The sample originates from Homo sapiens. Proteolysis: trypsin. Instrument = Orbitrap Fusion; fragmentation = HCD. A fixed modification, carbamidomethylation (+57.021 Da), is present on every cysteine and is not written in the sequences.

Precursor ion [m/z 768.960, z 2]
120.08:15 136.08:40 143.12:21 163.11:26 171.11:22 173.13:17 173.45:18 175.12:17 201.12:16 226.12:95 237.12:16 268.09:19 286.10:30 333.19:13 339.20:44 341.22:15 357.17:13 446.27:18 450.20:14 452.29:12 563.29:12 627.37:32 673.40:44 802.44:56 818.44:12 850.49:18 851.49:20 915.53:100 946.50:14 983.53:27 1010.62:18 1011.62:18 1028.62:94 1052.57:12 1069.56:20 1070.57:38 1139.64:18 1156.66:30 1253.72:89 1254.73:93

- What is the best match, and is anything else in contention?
  GLLPQILENLLSAR
Certainty: 99%

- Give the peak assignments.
  y1 +R 175.12 | y3 +SA 333.19 | y4 +L 446.27 | y6 +NL 673.40 | y7 +E 802.44 | y8 +L 915.53 | y9 +I 1028.62 | y10 +Q 1156.66 | y11 +P 1253.72 | y11++ 627.37 | b2 +GL 171.11 | y10-NH3 1139.64 | a2 143.12 | int. LS-CO 173.13 | int. LS 201.12 | int. PQ 226.12 | int. LPQ 339.20 | int. NLL 341.22 | int. LEN 357.17 | y11 isotope 1254.73

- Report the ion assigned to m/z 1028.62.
  The ion y9 gives the peak at m/z 1028.62; it corresponds to the last 9 residues (ILENLLSAR), charge 1+.

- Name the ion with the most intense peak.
  mz=915.53; ion=y8; description=the last 8 residues (LENLLSAR), charge 1+

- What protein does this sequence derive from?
  DNA polymerase delta catalytic subunit (POLD1, P28340), residues 654 to 667.

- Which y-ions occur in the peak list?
  y1, y3, y4, y6, y7, y8, y9, y10 and y11.